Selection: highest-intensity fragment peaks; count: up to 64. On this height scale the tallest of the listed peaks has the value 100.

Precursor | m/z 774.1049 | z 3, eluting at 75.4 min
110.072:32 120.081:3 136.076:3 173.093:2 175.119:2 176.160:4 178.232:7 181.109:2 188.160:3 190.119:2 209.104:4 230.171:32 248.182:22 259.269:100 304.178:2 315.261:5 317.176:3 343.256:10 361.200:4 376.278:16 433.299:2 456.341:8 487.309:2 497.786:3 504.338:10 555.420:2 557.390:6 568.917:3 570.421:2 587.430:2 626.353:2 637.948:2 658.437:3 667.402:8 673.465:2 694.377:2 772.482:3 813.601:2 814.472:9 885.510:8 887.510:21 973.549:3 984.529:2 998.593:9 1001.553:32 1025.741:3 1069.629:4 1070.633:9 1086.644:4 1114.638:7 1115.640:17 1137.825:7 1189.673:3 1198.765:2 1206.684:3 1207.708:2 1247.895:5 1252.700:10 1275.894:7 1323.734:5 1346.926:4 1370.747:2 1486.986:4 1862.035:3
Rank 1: [+229.1629]-LITTNDNIHALAFYQK[+229.1629]
Match confidence: 99%
Alternatives: none in contention
Theoretical neutral mass: 2319.2993 Da | Intensity explained: 49% | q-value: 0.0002 | Neutral mass: 2319.293 Da | Residues the ladder does not order: none
Peak labels:
110.072: immonium H
230.171: intact tag
1001.553: b7
887.510: b6
376.278: y1
343.256: b1
504.338: y2
814.472: y4
998.593: y6
456.341: b2
667.402: y3
885.510: y5
1114.638: b8
557.390: b3
315.261: a1
209.104: int(HA)
1069.629: y7
1086.644: a8
120.081: immonium F
658.437: b4
136.076: immonium Y
1206.684: y8
1189.673: y8-NH3
772.482: b5
626.353: b9++
181.109: int(HA-CO)
984.529: b7-NH3
487.309: y2-NH3

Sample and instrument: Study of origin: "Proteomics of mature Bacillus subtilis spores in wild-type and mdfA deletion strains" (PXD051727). Organism: Bacillus subtilis PY79. Recorded for this sample: strain: PY79; material: mature spores; extract: high pH reversed-phase peptide fraction; fraction: 7. Proteolytic enzyme: trypsin. Data acquired on Orbitrap Fusion.